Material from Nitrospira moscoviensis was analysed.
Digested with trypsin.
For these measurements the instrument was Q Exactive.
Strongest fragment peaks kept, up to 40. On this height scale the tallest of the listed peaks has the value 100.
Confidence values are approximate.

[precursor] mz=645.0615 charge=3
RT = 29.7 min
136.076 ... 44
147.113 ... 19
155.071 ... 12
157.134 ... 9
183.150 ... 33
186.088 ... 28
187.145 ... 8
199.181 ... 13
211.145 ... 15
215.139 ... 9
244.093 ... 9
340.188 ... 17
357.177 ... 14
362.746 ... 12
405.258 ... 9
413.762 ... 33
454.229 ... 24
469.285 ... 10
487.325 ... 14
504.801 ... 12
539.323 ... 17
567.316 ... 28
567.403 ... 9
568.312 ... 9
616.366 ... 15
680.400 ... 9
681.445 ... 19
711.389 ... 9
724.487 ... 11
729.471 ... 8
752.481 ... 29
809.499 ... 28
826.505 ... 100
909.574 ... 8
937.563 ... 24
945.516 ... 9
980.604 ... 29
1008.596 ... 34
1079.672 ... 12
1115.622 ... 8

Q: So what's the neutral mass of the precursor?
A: 1932.163 Da, where the mass equals 3 times (m/z − 1.00728).

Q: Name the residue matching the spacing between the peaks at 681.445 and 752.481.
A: Gap of 71.036 observed, consistent with residue mass 71.037 for alanine (A).

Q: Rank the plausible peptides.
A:
#1 IIRALGGAGQAVPIENLLK - 99%

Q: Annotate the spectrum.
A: 147.113 y1 | 187.145 y3(2+) | 487.325 y4 | 616.366 y5 | 826.505 y7 | 413.762 y7(2+) | 567.403 b5 | 681.445 b7 | 752.481 b8 | 809.499 b9 | 405.258 b9(2+) | 937.563 b10 | 469.285 b10(2+) | 1008.596 b11 | 504.801 b11(2+) | 199.181 a2 | 724.487 a8 | 980.604 a11 | 183.150 int PI-CO | 186.088 int GQ | 211.145 int PI | 244.093 int EN | 340.188 int PIE | 357.177 int IEN | 454.229 int PIEN | 567.316 int PIENL | 680.400 int PIENLL

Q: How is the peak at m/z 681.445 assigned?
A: m/z 681.445, ion b7, the first 7 residues (IIRALGG), charge 1+.

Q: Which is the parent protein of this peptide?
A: Iron-sulfur cluster carrier protein (mrp, A0A0K2GD16), residues 263 to 281.

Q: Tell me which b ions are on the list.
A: b5, b7, b8, b9, b10 and b11.